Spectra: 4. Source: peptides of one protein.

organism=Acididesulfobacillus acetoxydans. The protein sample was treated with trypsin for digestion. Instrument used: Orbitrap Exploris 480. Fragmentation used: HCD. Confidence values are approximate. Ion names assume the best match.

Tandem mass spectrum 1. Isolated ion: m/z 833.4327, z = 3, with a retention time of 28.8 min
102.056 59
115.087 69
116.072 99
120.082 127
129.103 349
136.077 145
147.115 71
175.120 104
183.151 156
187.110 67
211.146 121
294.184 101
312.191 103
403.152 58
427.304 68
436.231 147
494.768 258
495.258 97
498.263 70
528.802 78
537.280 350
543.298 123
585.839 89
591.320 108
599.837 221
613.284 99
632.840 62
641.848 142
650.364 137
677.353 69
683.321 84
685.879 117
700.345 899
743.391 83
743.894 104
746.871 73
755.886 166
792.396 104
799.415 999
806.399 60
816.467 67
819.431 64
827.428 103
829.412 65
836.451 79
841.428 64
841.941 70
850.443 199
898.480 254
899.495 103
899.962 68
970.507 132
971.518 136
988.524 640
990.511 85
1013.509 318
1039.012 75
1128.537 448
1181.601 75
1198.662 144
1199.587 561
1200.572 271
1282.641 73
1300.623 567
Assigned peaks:
y1 175.120
y3 436.231
y4 537.280
y5 700.345
y6 799.415
y7 898.480
y8 1013.509
y9 1128.537
y10 1199.587
y11 1300.623
y13++ 755.886
b4 427.304
b7 816.467
b9 988.524
b9++ 494.768
b10++ 543.298
b11 1198.662
b11++ 599.837
b12++ 650.364
b13++ 685.879
b14++ 743.391
b16++ 850.443
y5-NH3 683.321
y13-H2O++ 746.871
b9-H2O 970.507
b11-NH3++ 591.320
b12-NH3++ 641.848
b15-NH3++ 792.396
b16-H2O++ 841.428
parent-H2O+++ 827.428
int PL-CO 183.151
int PL 211.146
int PLT-H2O 294.184
int PLT 312.191
int PLTADD 613.284
imm F 120.082
imm Y 136.077
b14++ 13C 743.894
b9-H2O 13C 971.518
Proposed sequence: KGIKFQNGDPLTADDVVYTFNR
Estimated confidence: confident, 99%

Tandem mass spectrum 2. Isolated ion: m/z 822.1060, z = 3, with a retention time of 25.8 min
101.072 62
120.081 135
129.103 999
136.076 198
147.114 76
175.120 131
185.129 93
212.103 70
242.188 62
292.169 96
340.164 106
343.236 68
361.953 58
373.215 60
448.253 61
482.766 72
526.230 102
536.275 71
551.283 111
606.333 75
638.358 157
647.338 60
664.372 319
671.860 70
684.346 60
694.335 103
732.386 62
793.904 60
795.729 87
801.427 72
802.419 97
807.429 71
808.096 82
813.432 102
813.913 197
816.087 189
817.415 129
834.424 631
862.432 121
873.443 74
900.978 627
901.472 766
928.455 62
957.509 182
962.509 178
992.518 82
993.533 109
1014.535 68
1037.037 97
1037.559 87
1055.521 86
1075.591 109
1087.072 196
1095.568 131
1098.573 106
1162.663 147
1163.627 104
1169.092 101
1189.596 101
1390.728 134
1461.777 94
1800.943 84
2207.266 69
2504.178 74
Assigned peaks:
y1 147.114
y4 448.253
y6 606.333
y8 834.424
y9 962.509
y10 1075.591
y12++ 638.358
y13 1390.728
y14 1461.777
y17 1800.943
y17++ 900.978
y18++ 957.509
y21++ 1087.072
b2 292.169
b5 551.283
b6 664.372
b11 1189.596
y1-H2O 129.103
b6-NH3 647.338
b15-NH3++ 807.429
parent-H2O+++ 816.087
int AL 185.129
int PN 212.103
int LK 242.188
int PNQ 340.164
int PNQAD 526.230
imm Q 101.072
imm F 120.081
imm Y 136.076
y17++ 13C 901.472
Proposed sequence: KYTSALPNQADLSLKPMGTGPFK
Estimated confidence: confident, 99%

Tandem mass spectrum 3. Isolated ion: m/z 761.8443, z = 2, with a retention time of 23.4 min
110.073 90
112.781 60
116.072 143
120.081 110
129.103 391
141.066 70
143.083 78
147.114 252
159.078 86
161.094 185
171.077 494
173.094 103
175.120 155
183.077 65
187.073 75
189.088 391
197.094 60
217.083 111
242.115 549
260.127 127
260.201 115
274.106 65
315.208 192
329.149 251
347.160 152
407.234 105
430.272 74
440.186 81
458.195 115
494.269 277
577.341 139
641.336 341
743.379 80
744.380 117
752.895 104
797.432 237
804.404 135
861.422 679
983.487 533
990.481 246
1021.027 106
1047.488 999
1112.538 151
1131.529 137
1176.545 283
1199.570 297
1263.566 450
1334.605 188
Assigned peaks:
y1 147.114
y2 260.201
y3 407.234
y4 494.269
y5 641.336
y6 804.404
y7 861.422
y8 990.481
y9 1047.488
y10 1176.545
y11 1263.566
y12 1334.605
b2 189.088
b3 260.127
b4 347.160
y1-H2O 129.103
y4-CH4SO 430.272
y5-CH4SO 577.341
y7-CH4SO 797.432
y9-CH4SO 983.487
y10-CH4SO 1112.538
y11-CH4SO 1199.570
b2-H2O 171.077
b3-H2O 242.115
b4-H2O 329.149
b5-H2O 458.195
a2 161.094
int AS-H2O 141.066
int AS 159.078
int TA 173.094
int EG 187.073
int SE 217.083
int SEG 274.106
imm F 120.081
Proposed sequence: STASEGEGYFSM(ox)IK
Estimated confidence: confident, 99%

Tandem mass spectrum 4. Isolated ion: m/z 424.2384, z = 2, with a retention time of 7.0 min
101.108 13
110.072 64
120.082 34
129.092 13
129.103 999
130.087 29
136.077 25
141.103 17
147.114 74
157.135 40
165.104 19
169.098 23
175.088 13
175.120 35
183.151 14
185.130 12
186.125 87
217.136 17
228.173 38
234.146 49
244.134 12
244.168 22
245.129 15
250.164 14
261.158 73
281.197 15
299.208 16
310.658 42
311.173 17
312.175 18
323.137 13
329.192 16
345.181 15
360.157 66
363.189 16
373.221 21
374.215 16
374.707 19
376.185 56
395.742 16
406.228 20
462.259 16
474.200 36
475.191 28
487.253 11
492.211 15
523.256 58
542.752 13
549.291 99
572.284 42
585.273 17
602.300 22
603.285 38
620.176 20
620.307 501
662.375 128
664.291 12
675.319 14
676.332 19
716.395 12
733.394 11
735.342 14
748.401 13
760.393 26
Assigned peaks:
y1 147.114
y2 261.158
y3 376.185
y4 523.256
y5 620.307
y5++ 310.658
y6 748.401
y6++ 374.707
b2 228.173
y1-H2O 129.103
y1-NH3 130.087
y2-NH3 244.134
y5-H2O 602.300
y5-NH3 603.285
int PFD 360.157
int PFDN 474.200
imm K 101.108
imm F 120.082
Proposed sequence: VKPFDNK
Estimated confidence: confident, 99%
Probably co-isolated: GKISVESK (2+), giving b2 186.125, y2 234.146, b3 299.208, y3 363.189, y4 462.259, y5 549.291, y6 662.375

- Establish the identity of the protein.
  Heme-binding protein A (DEACI_0294, A0A8S0W1P5).

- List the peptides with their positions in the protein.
  KGIKFQNGDPLTADDVVYTFNR (130-151), STASEGEGYFSMIK (156-169), KYTSALPNQADLSLKPMGTGPFK (219-241), VKPFDNK (335-341).

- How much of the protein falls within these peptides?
  66 of 574 residues covered (11%).